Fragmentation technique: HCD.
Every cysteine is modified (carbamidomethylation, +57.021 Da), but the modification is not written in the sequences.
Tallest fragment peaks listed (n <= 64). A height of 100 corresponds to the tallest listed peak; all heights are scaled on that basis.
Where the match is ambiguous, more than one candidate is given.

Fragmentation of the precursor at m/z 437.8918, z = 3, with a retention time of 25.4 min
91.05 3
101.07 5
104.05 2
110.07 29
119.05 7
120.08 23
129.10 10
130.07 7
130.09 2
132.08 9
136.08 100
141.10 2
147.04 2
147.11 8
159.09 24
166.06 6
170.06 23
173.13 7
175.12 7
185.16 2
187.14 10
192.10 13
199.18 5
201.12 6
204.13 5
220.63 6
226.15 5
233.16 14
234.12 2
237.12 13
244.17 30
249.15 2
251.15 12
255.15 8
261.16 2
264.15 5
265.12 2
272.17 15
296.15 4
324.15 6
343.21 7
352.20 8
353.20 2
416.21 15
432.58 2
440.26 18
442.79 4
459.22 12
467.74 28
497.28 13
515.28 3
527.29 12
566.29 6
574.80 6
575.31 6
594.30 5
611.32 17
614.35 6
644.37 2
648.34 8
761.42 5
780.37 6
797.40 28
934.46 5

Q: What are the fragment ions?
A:
175.12  y1 +R
272.17  y2 +P
343.21  y3 +A
440.26  y4 +P
220.63  y4²⁺
497.28  y5 +G
249.15  y5²⁺
611.32  y6 +N
797.40  y7 +W
934.46  y8 +H
467.74  y8²⁺
574.80  y10²⁺ +TI
265.12  b2 +YT
255.15  y2-NH3
594.30  y6-NH3
780.37  y7-NH3
459.22  y8-NH3²⁺
566.29  y10-NH3²⁺
237.12  a2
251.15  int(IH)
296.15  int(HW-CO)
324.15  int(HW)
352.20  int(TIH)
110.07  Imm-H
136.08  Imm-Y
159.09  Imm-W
575.31  y10²⁺ isotope

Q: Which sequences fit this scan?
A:
1. YTIHWNGPAPR (0.99)

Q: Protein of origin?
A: Cell surface hyaluronidase CEMIP2 (CEMIP2, Q9UHN6), residues 1044 to 1054.

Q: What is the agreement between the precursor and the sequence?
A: +1.2 ppm, based on a calculated m/z of 437.8913.